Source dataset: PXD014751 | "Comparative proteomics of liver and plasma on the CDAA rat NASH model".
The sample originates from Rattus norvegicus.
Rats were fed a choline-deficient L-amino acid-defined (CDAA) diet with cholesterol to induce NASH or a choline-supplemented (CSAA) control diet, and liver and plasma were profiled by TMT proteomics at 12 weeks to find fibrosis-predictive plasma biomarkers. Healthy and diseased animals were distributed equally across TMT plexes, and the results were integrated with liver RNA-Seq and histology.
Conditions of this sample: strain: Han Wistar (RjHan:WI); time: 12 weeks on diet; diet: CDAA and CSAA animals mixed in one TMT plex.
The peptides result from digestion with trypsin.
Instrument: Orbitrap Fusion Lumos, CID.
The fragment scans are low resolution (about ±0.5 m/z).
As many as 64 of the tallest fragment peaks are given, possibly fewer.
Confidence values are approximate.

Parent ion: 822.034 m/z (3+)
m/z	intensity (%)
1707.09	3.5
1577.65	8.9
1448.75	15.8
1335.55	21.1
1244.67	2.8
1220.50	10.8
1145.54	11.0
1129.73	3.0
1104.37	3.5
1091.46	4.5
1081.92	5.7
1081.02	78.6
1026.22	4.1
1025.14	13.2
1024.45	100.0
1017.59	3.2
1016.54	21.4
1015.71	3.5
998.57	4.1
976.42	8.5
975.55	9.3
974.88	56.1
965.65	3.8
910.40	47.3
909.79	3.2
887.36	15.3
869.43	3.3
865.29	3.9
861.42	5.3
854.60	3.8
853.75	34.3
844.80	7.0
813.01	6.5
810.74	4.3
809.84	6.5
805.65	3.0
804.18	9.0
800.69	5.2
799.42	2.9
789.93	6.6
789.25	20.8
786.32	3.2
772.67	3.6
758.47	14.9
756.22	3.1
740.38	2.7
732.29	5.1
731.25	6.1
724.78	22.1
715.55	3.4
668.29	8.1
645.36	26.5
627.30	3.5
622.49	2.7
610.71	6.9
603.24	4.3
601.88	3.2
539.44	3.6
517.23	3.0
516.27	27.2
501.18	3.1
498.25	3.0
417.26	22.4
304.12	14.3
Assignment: (+229.16)-EDEEEDDEDLEELEVLER
Probability correct: 0.99
Modifications: a TMT 6/10/11-plex tag on the N-terminus; Formula: C98[13C]4H159N22[15N]O47; Calculated monoisotopic mass: 2463.0863 Da; Explained intensity: 80%; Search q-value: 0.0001; Protein: Reticulon-4 (Rtn4, Q9JK11); Protein's organism: Rattus norvegicus; Measured neutral mass: 2463.080 Da; Residues whose order the peaks leave open: E1-E3
Fragment ions:
- 304.12: y2+
- 417.26: y3+
- 498.25: y4-H2O+
- 516.27: y4+
- 517.23: y4+ isotope
- 603.24: b3+
- 627.30: y5-H2O+
- 645.36: y5+
- 668.29: b9++
- 724.78: b10++
- 740.38: y6-H2O+
- 758.47: y6+
- 789.25: b11++
- 844.80: b12-H2O++
- 853.75: b12++
- 861.42: b5+
- 869.43: y7-H2O+
- 887.36: y7+
- 910.40: b13++
- 974.88: b14++
- 998.57: y8-H2O+
- 1016.54: y8+
- 1017.59: y8+ isotope
- 1024.45: b15++
- 1081.02: b16++
- 1091.46: b7+
- 1129.73: y9+
- 1145.54: b17++
- 1220.50: b8+
- 1244.67: y10+
- 1335.55: b9+
- 1448.75: b10+
- 1577.65: b11+